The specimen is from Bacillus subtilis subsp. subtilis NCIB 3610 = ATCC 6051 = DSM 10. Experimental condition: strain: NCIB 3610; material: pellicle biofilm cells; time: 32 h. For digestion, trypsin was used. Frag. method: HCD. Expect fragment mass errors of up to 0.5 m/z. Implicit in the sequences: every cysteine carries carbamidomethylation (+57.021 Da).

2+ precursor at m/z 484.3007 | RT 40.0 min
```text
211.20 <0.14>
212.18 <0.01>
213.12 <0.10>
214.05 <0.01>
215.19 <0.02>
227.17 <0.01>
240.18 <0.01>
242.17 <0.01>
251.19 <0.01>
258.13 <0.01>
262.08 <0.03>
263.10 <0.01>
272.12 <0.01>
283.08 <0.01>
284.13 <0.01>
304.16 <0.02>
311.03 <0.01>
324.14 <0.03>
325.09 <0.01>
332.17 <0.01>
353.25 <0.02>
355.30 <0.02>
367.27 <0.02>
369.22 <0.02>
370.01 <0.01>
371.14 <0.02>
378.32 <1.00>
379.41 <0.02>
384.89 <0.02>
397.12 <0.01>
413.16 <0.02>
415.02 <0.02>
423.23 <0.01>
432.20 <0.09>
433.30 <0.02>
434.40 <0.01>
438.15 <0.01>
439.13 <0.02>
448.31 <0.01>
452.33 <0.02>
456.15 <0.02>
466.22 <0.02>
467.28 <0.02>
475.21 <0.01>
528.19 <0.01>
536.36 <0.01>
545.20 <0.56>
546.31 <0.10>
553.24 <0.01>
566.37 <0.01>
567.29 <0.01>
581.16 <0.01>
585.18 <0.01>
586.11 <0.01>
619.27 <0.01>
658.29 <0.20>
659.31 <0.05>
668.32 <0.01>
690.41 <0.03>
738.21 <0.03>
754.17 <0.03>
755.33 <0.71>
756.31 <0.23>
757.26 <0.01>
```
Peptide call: VIPILQER (prob. 99%)
Modified residues: none
Molecular formula: C44H78N12O12
Error: +0.7 ppm
Intensity explained: 76%
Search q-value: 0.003
Protein match: N-acetyl-S-alkylcysteine sulfoxide monooxygenase (cmoJ, O34974)
Residues: 403-410
Protein's organism: Bacillus subtilis
Observed mass: 966.587 Da
Order not fixed by the main ion series: V1-I2, E7-R8
Assignments:
b2 213.12
y2 304.16
y6^2+ 378.32
y3 432.20
y3 isotope 433.30
y4 545.20
y4 isotope 546.31
y5 658.29
y5 isotope 659.31
y6 755.33
y6 isotope 756.31